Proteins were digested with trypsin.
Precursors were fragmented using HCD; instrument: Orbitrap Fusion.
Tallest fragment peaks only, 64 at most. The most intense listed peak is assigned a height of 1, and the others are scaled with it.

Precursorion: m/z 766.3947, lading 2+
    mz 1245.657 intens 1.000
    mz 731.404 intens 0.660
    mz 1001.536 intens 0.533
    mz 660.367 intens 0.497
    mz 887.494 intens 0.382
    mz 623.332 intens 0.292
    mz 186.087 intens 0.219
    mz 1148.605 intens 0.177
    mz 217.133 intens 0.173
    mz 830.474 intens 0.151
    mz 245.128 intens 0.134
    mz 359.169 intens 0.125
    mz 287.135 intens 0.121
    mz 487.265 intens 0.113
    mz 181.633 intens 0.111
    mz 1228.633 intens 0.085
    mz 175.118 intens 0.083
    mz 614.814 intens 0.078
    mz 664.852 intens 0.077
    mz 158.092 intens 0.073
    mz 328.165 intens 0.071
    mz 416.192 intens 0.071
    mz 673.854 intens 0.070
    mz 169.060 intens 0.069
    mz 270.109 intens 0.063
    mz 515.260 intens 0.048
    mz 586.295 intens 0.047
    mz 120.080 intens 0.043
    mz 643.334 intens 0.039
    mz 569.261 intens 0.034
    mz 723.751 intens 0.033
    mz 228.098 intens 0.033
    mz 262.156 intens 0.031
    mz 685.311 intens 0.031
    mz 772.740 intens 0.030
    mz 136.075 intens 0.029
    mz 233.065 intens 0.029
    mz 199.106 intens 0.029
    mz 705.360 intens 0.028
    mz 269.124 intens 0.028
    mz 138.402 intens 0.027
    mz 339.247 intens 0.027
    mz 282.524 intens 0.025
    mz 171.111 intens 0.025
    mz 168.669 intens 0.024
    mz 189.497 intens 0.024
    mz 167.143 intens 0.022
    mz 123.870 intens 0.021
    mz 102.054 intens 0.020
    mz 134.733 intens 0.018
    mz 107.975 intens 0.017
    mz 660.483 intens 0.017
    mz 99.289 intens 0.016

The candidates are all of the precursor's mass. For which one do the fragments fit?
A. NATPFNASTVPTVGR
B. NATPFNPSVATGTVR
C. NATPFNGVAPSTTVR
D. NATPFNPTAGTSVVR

C fits best. Per candidate, the matched b and y ions number 9 for A, 9 for B, 12 for C and 9 for D.

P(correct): 99%
Annotated peaks:
120.08,Imm-F
158.09,a2
169.06,b2-NH3
171.11,int(VA)
175.12,y1
186.09,b2
199.11,int(TP)
217.13,int(PF-CO)
245.13,int(PF)
269.12,b3-H2O
270.11,b3-NH3
287.14,b3
359.17,int(PFN)
416.19,int(PFNG)
515.26,int(PFNGV)
586.30,int(PFNGVA)
614.81,y12-NH3(2+)
623.33,y12(2+)
643.33,y6-NH3
660.37,y6
664.85,y13-H2O(2+)
673.85,y13(2+)
731.40,y7
830.47,y8
887.49,y9
1001.54,y10
1148.61,y11
1228.63,y12-NH3
1245.66,y12